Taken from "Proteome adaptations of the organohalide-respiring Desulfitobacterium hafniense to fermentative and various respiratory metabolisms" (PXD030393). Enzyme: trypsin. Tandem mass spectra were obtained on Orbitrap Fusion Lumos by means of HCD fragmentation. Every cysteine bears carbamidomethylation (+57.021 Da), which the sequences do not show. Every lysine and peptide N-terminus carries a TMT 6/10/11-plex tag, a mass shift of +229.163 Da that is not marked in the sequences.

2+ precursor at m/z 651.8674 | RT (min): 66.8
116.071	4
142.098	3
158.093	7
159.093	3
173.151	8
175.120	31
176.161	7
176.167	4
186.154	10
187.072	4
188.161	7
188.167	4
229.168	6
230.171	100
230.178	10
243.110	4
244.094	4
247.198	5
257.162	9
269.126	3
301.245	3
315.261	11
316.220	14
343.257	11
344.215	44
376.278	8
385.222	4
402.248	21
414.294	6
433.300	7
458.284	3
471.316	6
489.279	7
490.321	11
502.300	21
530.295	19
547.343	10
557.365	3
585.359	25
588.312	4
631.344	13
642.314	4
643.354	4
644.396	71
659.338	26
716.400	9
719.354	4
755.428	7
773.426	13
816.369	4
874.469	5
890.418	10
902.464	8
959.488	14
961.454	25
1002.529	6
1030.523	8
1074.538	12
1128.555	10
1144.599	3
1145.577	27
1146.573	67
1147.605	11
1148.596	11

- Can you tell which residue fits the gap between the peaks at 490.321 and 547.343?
  Gap of 57.022 observed, consistent with residue mass 57.021 for glycine (G).

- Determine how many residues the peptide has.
  Residue count: 8.

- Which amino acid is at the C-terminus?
  Residue: lysine (K).

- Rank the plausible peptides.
  NWEPGGGK, firm

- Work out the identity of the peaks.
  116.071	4 n/a
142.098	3 n/a
158.093	7 n/a
159.093	3 immonium W
173.151	8 n/a
175.120	31 n/a
176.161	7 n/a
176.167	4 n/a
186.154	10 n/a
187.072	4 n/a
188.161	7 n/a
188.167	4 n/a
229.168	6 n/a
230.171	100 whole tag
230.178	10 n/a
243.110	4 n/a
244.094	4 n/a
247.198	5 n/a
257.162	9 n/a
269.126	3 internal PGGG
301.245	3 n/a
315.261	11 n/a
316.220	14 a1
343.257	11 n/a
344.215	44 b1
376.278	8 y1
385.222	4 n/a
402.248	21 n/a
414.294	6 n/a
433.300	7 y2
458.284	3 n/a
471.316	6 n/a
489.279	7 n/a
490.321	11 y3
502.300	21 a2
530.295	19 b2
547.343	10 y4
557.365	3 n/a
585.359	25 n/a
588.312	4 n/a
631.344	13 a3
642.314	4 b3-NH3
643.354	4 p-NH3++
644.396	71 y5
659.338	26 b3
716.400	9 n/a
719.354	4 n/a
755.428	7 y6-H2O
773.426	13 n/a
816.369	4 n/a
874.469	5 n/a
890.418	10 n/a
902.464	8 n/a
959.488	14 n/a
961.454	25 n/a
1002.529	6 n/a
1030.523	8 n/a
1074.538	12 n/a
1128.555	10 n/a
1144.599	3 n/a
1145.577	27 n/a
1146.573	67 n/a
1147.605	11 n/a
1148.596	11 n/a

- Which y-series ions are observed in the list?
  y1, y2, y3, y4 and y5.

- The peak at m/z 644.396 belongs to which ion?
  You are looking at y5 at m/z 644.396, which corresponds to the last 5 residues (PGGGK), charge 1+.

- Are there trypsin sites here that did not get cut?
  Zero missed sites.

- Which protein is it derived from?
  Molybdopterin oxidoreductase (Dhaf_2338, B8FTD5), residues 123 to 130; number of other genes with the same peptide: 3.